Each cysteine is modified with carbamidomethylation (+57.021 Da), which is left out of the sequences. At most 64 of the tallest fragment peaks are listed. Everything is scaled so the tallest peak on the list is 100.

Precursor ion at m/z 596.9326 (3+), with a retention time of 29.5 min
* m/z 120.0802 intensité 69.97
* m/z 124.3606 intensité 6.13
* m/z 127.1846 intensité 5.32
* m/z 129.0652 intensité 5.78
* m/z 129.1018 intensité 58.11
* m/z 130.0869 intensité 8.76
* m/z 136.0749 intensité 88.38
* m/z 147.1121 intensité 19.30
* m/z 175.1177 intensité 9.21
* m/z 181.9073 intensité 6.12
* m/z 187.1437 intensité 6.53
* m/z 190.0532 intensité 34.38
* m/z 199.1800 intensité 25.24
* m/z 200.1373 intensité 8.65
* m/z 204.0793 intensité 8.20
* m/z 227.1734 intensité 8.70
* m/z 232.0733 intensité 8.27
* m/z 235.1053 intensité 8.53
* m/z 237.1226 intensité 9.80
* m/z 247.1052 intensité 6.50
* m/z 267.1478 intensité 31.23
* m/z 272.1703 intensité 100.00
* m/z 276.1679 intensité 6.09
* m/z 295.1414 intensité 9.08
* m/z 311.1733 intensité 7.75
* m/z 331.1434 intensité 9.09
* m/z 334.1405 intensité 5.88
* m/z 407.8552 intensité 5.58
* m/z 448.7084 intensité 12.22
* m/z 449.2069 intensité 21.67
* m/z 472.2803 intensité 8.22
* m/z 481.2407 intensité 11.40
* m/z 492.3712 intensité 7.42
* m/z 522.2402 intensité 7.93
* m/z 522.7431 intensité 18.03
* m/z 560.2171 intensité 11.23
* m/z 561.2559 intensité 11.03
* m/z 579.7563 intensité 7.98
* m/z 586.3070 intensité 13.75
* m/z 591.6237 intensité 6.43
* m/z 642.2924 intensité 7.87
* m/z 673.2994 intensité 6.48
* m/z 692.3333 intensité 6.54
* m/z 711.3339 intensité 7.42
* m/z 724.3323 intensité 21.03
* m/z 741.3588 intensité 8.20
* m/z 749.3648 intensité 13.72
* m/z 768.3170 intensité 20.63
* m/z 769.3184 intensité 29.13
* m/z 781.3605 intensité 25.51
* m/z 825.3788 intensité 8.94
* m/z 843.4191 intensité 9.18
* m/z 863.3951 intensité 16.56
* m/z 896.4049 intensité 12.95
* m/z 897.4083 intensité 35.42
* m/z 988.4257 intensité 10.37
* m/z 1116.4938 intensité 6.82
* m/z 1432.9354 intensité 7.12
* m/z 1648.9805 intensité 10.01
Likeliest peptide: [+42.0106]-M[+15.9949]QQNIQYTYSSDPR
Est. probability: 99%
Molecular formula: C75H113N21O28S | Calculated mass: 1787.7785 Da | Cleavages seen: 9 of 13 | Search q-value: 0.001 | Protein match: BZIP domain-containing protein (gei-4, H2L0F6) | Location: 1-14
Peak annotations:
imm. Y	136.0749
y1	175.1177
b1	190.0532
y2	272.1703
b4	560.2171
y5	561.2559
b5	673.2994
y6	724.3323
y7	825.3788
y8	988.4257
y9	1116.4938

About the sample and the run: The analysed material came from Caenorhabditis elegans. Proteins were proteolysed with trypsin. The measurements used Orbitrap Exploris 480 as the mass spectrometer and HCD for fragmentation.